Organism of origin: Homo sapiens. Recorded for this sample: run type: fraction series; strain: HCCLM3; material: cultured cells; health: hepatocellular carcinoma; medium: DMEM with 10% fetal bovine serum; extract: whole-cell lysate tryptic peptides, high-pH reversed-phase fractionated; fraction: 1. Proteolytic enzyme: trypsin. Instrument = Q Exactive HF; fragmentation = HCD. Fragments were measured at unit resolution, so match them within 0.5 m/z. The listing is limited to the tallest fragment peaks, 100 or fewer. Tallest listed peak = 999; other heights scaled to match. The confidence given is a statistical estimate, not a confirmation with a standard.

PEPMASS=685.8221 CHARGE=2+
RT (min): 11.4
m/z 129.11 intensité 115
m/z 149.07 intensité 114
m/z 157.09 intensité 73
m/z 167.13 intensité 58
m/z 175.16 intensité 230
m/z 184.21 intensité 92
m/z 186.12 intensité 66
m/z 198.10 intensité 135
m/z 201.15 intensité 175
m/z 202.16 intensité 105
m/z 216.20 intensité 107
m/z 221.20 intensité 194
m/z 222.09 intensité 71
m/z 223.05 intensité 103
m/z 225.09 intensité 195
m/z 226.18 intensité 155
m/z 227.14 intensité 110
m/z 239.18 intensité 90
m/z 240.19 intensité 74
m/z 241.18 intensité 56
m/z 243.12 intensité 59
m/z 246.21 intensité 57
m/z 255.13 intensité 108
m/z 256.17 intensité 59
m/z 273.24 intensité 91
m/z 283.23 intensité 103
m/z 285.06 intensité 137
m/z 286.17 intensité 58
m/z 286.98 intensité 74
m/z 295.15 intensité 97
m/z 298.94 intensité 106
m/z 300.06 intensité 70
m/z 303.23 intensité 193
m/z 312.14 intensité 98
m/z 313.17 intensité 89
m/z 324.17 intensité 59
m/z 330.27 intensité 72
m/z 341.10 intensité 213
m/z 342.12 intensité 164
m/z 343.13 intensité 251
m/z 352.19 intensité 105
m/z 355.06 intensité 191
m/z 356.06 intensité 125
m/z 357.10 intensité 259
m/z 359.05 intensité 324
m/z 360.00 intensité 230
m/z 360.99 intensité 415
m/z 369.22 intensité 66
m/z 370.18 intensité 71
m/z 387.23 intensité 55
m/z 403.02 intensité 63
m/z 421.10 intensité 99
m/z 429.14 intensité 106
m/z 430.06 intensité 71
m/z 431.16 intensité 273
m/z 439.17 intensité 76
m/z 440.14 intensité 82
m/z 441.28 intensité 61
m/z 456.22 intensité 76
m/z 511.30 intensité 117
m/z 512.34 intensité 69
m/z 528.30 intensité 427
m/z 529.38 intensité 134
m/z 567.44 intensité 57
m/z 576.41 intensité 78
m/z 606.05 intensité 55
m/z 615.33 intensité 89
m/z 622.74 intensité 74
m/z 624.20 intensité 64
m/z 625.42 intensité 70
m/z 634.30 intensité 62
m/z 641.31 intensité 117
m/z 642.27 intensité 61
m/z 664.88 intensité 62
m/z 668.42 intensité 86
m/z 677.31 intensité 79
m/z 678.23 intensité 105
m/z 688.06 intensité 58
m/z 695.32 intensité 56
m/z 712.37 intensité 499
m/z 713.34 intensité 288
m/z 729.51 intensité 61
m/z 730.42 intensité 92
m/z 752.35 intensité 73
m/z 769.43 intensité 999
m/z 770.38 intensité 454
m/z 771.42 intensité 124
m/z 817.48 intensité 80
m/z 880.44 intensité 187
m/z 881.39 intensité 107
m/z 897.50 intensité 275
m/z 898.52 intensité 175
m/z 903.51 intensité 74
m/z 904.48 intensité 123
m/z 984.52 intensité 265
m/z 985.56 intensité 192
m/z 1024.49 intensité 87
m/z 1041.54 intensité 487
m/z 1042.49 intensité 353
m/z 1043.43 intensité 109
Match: GGSQGSQGPSPQGAR - 0.99
Formula: C53H87N21O22
Theoretical neutral mass: 1369.6335 Da
Mass error: -2.8 ppm
Explained intensity: 47%
Bonds covered: 12 of 14
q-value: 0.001
Protein: Non-structural maintenance of chromosomes element 3 homolog (NSMCE3, Q96MG7)
Location: 55-69
Species: Homo sapiens
Specificity: one end was not made by the enzyme
Peak assignments: y1-H2O (157.09) | y1 (175.16) | b3 (202.16) | y2 (246.21) | y3 (303.23) | b4-H2O (312.14) | b4 (330.27) | b5-H2O (369.22) | b5-NH3 (370.18) | b5 (387.23) | y4 (431.16) | b6-H2O (456.22) | y5-NH3 (511.30) | y5 (528.30) | y5 iso1 (529.38) | y6 (615.33) | b8-H2O (641.31) | y7-NH3 (695.32) | y7 (712.37) | y7 iso1 (713.34) | y8-NH3 (752.35) | y8 (769.43) | y8 iso1 (770.38) | y9-NH3 (880.44) | y9-NH3 iso1 (881.39) | y9 (897.50) | y9 iso1 (898.52) | y10 (984.52) | y10 iso1 (985.56) | y11-NH3 (1024.49) | y11 (1041.54) | y11 iso1 (1042.49)